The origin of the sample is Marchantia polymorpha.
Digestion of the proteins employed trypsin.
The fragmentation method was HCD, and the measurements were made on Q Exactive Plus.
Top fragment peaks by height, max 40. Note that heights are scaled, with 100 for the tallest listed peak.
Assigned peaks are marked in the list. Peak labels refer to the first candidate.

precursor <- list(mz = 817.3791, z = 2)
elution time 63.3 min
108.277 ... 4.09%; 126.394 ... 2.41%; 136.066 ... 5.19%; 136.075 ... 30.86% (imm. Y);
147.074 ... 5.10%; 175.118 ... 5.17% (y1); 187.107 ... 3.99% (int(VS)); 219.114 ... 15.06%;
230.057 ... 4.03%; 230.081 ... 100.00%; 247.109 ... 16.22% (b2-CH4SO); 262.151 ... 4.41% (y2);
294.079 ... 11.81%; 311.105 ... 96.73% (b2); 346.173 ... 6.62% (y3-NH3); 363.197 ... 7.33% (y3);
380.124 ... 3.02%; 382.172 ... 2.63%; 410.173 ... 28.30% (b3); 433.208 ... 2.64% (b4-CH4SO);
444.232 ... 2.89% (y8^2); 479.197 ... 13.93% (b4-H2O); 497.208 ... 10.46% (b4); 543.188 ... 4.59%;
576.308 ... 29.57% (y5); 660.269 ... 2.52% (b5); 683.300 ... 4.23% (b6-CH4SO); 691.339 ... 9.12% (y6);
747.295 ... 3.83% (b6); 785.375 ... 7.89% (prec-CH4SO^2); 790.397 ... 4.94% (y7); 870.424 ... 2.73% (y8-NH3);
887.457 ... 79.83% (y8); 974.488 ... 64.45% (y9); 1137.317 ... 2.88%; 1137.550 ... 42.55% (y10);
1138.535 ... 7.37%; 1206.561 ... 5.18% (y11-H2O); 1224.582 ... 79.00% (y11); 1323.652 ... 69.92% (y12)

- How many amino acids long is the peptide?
  Peptide length = 14 residues.

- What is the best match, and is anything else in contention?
  YM(ox)VSYSPVDNVTSR
Posterior probability: 99%

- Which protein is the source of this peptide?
  Prolyl endopeptidase (AXG93_1175s1110, A0A176VP96), residues 783 to 796; number of other genes with the same peptide: 1.

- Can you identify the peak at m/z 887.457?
  Identity of m/z 887.457: y8 - the last 8 residues (PVDNVTSR), charge 1+.

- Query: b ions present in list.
  b2, b3, b4, b5 and b6.

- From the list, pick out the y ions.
  y1, y2, y3, y5, y6, y7, y8, y9, y10, y11 and y12.